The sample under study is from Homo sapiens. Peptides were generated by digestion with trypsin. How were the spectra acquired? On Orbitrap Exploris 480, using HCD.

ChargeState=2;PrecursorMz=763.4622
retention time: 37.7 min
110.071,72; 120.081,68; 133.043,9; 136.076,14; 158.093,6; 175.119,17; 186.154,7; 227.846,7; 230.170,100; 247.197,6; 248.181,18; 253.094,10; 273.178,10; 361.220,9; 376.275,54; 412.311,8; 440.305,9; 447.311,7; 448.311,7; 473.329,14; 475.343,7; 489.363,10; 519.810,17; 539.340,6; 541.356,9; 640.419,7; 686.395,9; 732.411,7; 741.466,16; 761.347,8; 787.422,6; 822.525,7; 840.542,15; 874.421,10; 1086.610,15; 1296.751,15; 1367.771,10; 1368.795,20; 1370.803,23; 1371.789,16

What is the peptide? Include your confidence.
1. (+229.16)-PITVTVPVEVSR (0.99)

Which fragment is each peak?
y1-NH3	158.093
y1	175.119
tag ion	230.170
y3	361.220
a2	412.311
b2	440.305
b3	541.356
b4	640.419
y6	686.395
b5	741.466
b6-H2O	822.525
b6	840.542
y10	1086.610

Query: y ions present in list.
y1, y3, y6 and y10.